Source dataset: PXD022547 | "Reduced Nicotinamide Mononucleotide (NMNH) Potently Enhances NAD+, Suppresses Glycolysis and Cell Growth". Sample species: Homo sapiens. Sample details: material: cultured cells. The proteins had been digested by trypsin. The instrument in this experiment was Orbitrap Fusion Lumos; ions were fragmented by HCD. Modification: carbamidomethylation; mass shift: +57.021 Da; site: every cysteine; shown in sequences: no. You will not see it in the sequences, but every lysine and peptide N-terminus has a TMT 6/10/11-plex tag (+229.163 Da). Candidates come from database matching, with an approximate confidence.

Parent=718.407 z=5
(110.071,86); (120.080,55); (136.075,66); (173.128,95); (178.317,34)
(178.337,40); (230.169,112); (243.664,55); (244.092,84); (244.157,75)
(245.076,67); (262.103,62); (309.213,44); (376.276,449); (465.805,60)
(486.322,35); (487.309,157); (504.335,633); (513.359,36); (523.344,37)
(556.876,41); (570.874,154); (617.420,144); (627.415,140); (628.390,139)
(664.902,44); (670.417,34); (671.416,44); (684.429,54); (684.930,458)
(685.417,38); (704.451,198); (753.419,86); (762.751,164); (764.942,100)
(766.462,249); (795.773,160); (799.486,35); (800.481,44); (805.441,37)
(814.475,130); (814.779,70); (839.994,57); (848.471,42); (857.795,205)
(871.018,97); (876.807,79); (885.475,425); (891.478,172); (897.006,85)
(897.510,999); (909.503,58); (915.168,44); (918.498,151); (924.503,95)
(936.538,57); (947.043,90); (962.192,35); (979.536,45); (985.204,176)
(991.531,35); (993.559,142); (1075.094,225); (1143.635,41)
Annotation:
imm(H)	110.071
imm(Y)	136.075
whole tag	230.169
int N[+0.9840]GA	244.092
y2-NH3++	244.157
y3++	309.213
y1+	376.276
y2-H2O+	486.322
y2-NH3+	487.309
y2+	504.335
b3+	513.359
y3+	617.420
b4+	628.390
b9++	664.902
y4+	704.451
b17+++	762.751
b11++	764.942
b18+++	795.773
b12++	814.475
b19+++	814.779
b20+++	857.795
b13++	871.018
b21+++	891.478
y14++	924.503
b14++	936.538
b23+++	962.192
b15++	993.559
b16++	1075.094
Best match: GLLN[+0.9840]GASQKAEVIMNYHVGETVLSLQK
Certainty: strong
Bond coverage: 18 of 26; Source protein: Splicing factor 3B subunit 3 (SF3B3, Q15393); Protein positions: 1080-1106; Order not shown by the fragments: G1-L3, G5-K9, A10-E11, V22-L23